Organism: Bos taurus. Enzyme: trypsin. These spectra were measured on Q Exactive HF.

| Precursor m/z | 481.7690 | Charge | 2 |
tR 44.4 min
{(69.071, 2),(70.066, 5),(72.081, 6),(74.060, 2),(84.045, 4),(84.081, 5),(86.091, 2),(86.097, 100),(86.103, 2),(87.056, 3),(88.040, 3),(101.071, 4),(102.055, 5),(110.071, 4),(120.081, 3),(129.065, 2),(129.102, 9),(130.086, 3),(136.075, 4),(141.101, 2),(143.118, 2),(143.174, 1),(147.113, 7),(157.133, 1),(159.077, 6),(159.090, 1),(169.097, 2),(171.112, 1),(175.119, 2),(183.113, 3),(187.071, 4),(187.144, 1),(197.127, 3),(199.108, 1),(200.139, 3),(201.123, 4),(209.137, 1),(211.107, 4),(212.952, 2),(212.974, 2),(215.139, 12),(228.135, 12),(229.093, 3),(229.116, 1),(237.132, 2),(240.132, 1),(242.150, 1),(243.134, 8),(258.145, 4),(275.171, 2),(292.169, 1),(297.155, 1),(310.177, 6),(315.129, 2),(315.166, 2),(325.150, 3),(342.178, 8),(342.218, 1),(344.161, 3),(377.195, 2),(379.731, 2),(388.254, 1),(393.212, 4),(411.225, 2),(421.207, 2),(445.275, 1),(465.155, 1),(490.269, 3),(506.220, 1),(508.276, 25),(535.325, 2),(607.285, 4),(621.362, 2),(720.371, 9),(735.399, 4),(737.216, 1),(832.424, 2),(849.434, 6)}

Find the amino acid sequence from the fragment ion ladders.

The uncharged mass of the precursor at m/z 481.7690 (2+) is 961.523 Da.

y-ion ladder, read starting at the C-terminus, from H2O plus a proton (19.018):
y1 147.113: +128.095 = K
y2 310.177: +163.064 = Y
y3 411.225: +101.048 = T
y4 508.276: +97.051 = P
y5 621.362: +113.086 = L/I
y6 735.399: +114.037 = N
Last y ion to MH+: 227.13 = a gap that may be A + R, or L/I + N, or Q + V (this step gives no order)

In the b series, reading runs from the N-terminus and begins at a proton (1.007):
b2 228.135: +227.128 = a gap that may be A + R, or L/I + N, or Q + V (this step gives no order)
b3 342.178: +114.043 = N

So far the sequence reads (227.128 Da)NLPTYK, with masses in place of the unread parts. L stands for leucine or isoleucine, which have the same mass.

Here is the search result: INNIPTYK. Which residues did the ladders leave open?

227.128 Da is IN, whose residues add up to 227.127.
Total: 961.523 Da calculated, 961.523 Da from the precursor.

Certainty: 0.99
Explained peaks: immonium P at 70.066, immonium T at 74.060, immonium K-NH3 at 84.081, immonium L/I at 86.097, immonium N at 87.056, y1-H2O at 129.102, y1-NH3 at 130.086, immonium Y at 136.075, y1 at 147.113, internal PT-CO at 171.112, internal PT at 199.108, a2 at 200.139, b2-NH3 at 211.107, b2 at 228.135, internal NN at 229.093, y2 at 310.177, b3-NH3 at 325.150, b3 at 342.178, y3-H2O at 393.212, y3 at 411.225, y4-H2O at 490.269, y4 at 508.276, y5 at 621.362, y6 at 735.399, y7-NH3 at 832.424